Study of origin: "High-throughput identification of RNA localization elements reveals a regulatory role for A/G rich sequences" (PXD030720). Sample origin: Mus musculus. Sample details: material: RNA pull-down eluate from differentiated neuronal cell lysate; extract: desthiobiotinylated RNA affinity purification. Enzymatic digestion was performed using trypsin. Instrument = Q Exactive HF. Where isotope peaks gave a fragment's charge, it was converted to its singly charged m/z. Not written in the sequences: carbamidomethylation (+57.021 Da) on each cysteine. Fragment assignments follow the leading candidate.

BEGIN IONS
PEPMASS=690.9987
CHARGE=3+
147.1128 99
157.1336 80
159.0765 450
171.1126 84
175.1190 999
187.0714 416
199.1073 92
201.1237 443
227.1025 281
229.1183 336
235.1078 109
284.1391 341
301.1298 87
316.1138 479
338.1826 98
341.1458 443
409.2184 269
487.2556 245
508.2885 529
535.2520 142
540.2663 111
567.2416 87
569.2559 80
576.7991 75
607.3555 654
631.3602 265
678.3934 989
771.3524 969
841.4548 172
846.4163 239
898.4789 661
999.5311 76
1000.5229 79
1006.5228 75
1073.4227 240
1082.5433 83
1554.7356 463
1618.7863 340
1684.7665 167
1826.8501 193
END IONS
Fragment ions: y1 +R (175.1190) | y2 +Y (338.1826) | y3 +A (409.2184) | y4 +V (508.2885) | y5 +V (607.3555) | y6 +A (678.3934) | y7 +Y (841.4548) | y8 +G (898.4789) | y9 +T (999.5311) | b2 +VE (229.1183) | b5 +PEN (569.2559) | a2 (201.1237) | internal TG (159.0765) | internal AV (171.1126) | internal EP-CO (199.1073) | internal EP (227.1025) | internal YA (235.1078) | internal PEN (341.1458) | internal PENPE (567.2416)
Top hit: VEPENPEYNTGYAVVAYR (prob. 0.99)
Theoretical neutral mass: 2069.9694 Da | Intensity explained: 57% | Measured neutral mass: 2069.974 Da | Order not shown by the fragments: V1-E2, P3-N5, P6-N9